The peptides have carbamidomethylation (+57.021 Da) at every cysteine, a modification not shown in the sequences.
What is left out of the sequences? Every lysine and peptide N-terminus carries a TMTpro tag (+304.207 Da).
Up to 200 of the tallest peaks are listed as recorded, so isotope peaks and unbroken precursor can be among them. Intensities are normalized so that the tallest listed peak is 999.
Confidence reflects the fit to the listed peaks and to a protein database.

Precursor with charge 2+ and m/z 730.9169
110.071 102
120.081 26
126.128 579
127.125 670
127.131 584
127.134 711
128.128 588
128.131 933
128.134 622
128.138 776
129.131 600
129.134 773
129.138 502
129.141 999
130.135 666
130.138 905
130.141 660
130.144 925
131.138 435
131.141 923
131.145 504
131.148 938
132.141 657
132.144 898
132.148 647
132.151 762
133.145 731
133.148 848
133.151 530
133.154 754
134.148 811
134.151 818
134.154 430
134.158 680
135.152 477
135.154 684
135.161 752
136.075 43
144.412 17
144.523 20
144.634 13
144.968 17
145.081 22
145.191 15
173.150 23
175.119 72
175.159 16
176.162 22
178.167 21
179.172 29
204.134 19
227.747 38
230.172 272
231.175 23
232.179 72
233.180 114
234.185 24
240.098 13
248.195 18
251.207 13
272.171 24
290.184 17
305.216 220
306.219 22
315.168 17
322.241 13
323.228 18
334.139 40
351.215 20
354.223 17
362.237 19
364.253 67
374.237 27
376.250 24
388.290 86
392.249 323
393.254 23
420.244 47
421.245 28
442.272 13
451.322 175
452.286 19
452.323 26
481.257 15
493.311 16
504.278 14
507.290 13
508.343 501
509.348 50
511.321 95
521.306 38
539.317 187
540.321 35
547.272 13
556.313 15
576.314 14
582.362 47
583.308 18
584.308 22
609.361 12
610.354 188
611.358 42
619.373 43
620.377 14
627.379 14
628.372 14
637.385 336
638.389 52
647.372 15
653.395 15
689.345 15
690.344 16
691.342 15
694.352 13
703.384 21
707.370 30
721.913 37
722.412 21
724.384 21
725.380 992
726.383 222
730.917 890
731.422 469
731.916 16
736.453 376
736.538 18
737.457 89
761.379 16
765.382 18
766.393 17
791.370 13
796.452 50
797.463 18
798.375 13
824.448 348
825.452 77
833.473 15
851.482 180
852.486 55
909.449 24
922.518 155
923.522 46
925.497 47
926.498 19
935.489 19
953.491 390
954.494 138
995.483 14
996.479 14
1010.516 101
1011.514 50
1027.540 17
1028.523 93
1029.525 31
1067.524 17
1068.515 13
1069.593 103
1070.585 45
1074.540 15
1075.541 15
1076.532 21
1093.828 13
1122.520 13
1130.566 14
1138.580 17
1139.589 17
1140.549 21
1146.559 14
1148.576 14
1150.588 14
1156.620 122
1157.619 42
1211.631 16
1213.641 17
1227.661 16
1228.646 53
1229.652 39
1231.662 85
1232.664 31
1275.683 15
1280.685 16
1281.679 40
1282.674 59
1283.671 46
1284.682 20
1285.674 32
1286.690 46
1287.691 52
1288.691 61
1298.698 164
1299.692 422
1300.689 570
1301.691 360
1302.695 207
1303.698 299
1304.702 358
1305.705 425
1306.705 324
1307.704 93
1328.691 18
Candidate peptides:
- SFADVEGK [confident, 99%]
Mass error: +1.7 ppm | Cleavages seen: 7 of 7 | Protein match: tRNA (32-2'-O)-methyltransferase regulator THADA (THADA, Q6YHU6) | Taxon: Homo sapiens | Stretches of unproven order: none
Peaks accounted for:
  451.32 y1
  508.34 y2
  637.39 y3
  736.45 y4
  851.48 y5
  922.52 y6
  1069.59 y7
  392.25 b1
  539.32 b2
  610.35 b3
  725.38 b4
  824.45 b5
  953.49 b6
  1010.52 b7
  619.37 y3-H2O
  833.47 y5-H2O
  521.31 b2-H2O
  707.37 b4-H2O
  935.49 b6-H2O
  364.25 a1
  511.32 a2
  582.36 a3
  796.45 a5
  925.50 a6
  721.91 p-H2O++
  730.92 p++
  334.14 internal FAD
  120.08 F immonium
  305.22 tag ion
  126.13 reporter
  127.13 reporter
  127.13 reporter
  127.13 reporter
  128.13 reporter
  128.13 reporter
  128.13 reporter
  128.14 reporter
  129.13 reporter
  129.13 reporter
  129.14 reporter
  129.14 reporter
  130.14 reporter
  130.14 reporter
  130.14 reporter
  130.14 reporter
  131.14 reporter
  131.14 reporter
  131.15 reporter
  131.15 reporter
  132.14 reporter
  132.14 reporter
  132.15 reporter
  132.15 reporter
  133.15 reporter
  133.15 reporter
  133.15 reporter
  133.15 reporter
  134.15 reporter
  134.15 reporter
  134.15 reporter
  134.16 reporter
  135.15 reporter
  135.15 reporter
  135.16 reporter
  306.22 tag ion isotope
  393.25 b1 isotope
  452.32 y1 isotope
  509.35 y2 isotope
  540.32 b2 isotope
  611.36 b3 isotope
  620.38 y3-H2O isotope
  638.39 y3 isotope
  722.41 p-H2O++ isotope
  726.38 b4 isotope
  731.42 p++ isotope
  737.46 y4 isotope
  825.45 b5 isotope
  852.49 y5 isotope
  923.52 y6 isotope
  926.50 a6 isotope
  954.49 b6 isotope
  1011.51 b7 isotope

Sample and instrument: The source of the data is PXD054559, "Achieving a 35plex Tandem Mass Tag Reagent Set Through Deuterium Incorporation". This one is from Homo sapiens. Experimental condition: material: cells. Cleavage enzyme: trypsin. Fragmentation technique: HCD.